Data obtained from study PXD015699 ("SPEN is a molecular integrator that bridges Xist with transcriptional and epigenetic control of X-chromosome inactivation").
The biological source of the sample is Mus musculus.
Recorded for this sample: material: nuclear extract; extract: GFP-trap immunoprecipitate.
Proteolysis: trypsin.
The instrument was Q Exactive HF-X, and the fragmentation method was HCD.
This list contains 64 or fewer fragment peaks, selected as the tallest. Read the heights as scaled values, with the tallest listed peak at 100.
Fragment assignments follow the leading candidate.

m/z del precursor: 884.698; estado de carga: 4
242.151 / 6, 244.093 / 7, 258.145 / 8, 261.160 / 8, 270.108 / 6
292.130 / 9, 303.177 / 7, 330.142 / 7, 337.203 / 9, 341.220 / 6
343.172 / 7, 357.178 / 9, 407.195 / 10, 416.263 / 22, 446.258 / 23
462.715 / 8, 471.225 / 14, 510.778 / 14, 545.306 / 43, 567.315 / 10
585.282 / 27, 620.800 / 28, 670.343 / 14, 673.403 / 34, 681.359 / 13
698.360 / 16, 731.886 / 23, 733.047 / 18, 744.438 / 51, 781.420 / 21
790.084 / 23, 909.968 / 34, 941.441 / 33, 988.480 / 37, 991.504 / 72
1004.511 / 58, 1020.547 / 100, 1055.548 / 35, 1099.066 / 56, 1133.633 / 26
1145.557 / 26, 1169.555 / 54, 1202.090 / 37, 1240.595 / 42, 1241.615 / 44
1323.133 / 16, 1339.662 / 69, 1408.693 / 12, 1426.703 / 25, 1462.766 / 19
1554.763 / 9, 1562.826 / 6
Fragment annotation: 242.151 = internal QL; 244.093 = internal QD; 258.145 = internal KE; 292.130 = internal YQ; 303.177 = y2; 330.142 = internal TNN; 337.203 = y5 2+; 343.172 = b3; 357.178 = internal DQL; 407.195 = b7 2+; 416.263 = y3; 446.258 = y7 2+; 462.715 = b8-NH3 2+; 471.225 = b8 2+; 510.778 = y8 2+; 545.306 = y4; 567.315 = y9 2+; 585.282 = b10 2+; 620.800 = b11 2+; 670.343 = b12 2+; 673.403 = y5; 681.359 = y11 2+; 698.360 = b6; 731.886 = y12 2+; 733.047 = y18 3+; 744.438 = y6; 781.420 = y13 2+; 909.968 = y15 2+; 941.441 = b8; 991.504 = y16 2+; 1020.547 = y8; 1055.548 = y17 2+; 1099.066 = y18 2+; 1133.633 = y9; 1169.555 = b10; 1202.090 = b21 2+; 1240.595 = b11; 1323.133 = b23 2+; 1339.662 = b12; 1408.693 = b13-H2O; 1426.703 = b13; 1462.766 = y12
Interpretation: GERLNQDQLDAVSKYQEVTNNLEFAKELQR
Reliability: 0.99
Modified residues: none
Elemental formula: C151H243N45O53
Monoisotopic mass: 3534.7703 Da
Intensity explained: 83%
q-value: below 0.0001
Protein: Caprin-1 (Caprin1, Q60865)
Position in protein: 83-112
Taxon: Mus musculus
Stretches of unproven order: G1-R3, L4-Q6, L9-D10, Q16-E17, Q29-R30